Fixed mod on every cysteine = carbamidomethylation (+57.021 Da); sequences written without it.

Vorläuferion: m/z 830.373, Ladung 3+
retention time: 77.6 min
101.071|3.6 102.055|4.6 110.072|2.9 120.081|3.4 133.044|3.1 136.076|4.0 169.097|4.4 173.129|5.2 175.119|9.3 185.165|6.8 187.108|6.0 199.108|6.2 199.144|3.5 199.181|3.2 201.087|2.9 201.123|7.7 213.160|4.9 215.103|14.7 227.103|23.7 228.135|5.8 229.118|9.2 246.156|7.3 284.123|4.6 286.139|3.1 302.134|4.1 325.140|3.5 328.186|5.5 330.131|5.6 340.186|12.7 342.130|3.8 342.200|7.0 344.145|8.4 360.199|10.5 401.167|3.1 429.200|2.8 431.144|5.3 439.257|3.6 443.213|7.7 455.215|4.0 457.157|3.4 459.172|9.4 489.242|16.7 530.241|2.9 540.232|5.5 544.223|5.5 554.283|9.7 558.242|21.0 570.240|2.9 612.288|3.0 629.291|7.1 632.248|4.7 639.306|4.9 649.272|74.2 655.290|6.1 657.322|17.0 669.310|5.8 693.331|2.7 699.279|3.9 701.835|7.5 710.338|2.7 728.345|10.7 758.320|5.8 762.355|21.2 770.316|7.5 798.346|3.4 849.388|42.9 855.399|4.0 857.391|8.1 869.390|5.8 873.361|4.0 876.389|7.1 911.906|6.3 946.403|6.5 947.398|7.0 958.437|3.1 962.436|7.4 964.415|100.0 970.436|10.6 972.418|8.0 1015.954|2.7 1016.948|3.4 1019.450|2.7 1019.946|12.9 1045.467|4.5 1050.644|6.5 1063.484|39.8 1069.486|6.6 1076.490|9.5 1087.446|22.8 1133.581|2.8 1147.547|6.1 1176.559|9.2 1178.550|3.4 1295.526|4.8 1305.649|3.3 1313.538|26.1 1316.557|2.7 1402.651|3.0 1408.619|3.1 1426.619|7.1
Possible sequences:
1. VDLDDVAEDDPELVDSICENAR - 99%
Modified residues: only the fixed ones; Formula: C101H161N27O44S; Intensity explained: 75%; Bond coverage: 18 of 21; Source protein: DNA replication licensing factor MCM7 (MCM7, P33993); Neutral mass: 2488.097 Da
Ions assigned: Imm-E = 102.055, Imm-C(cam) = 133.044, int. SI-CO = 173.129, y1+ = 175.119, int. LV-CO = 185.165, a2+ = 187.108, int. PE-CO = 199.108, int. AE = 201.087, int. SI = 201.123, int. LV = 213.160, b2+ = 215.103, int. PE = 227.103, int. DL = 229.118, y2+ = 246.156, int. VDS-H2O = 284.123, int. DVA = 286.139, int. VDS = 302.134, y5++ = 325.140, b3+ = 328.186, int. DDV = 330.131, int. PEL = 340.186, int. DPE = 342.130, int. ELV = 342.200, int. DLD = 344.145, y3+ = 360.199, int. DDVA = 401.167, int. AEDD = 431.144, int. PELV = 439.257, b4+ = 443.213, int. DPEL = 455.215, int. EDDP = 457.157, int. DLDD = 459.172, y4+ = 489.242, b5-H2O+ = 540.232, int. PELVD = 554.283, b5+ = 558.242, y5-NH3+ = 632.248, y5+ = 649.272, y12++ = 701.835, b7-H2O+ = 710.338, b7+ = 728.345, y6+ = 762.355, y7+ = 849.388, b8+ = 857.391, y8-H2O+ = 946.403, y8-H2O+ 13C = 947.398, y8+ = 964.415, b9+ = 972.418, y9-H2O+ = 1045.467, y9+ = 1063.484, b10+ = 1087.446, y10+ = 1176.559, b12-H2O+ = 1295.526, b12+ = 1313.538, y12+ = 1402.651, b13-H2O+ = 1408.619, b13+ = 1426.619

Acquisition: Organism of origin: Homo sapiens. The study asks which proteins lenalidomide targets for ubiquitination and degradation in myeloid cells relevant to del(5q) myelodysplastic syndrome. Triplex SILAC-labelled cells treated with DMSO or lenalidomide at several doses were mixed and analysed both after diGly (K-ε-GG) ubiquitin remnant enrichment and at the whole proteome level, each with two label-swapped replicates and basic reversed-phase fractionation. Triplex SILAC-labelled cells treated with DMSO or lenalidomide; lysates digested, either anti-K-ε-GG (diGly) peptide enrichment or whole proteome; basic reversed-phase fractionation; LC-MS/MS on Q Exactive. Method used for fragmentation: HCD.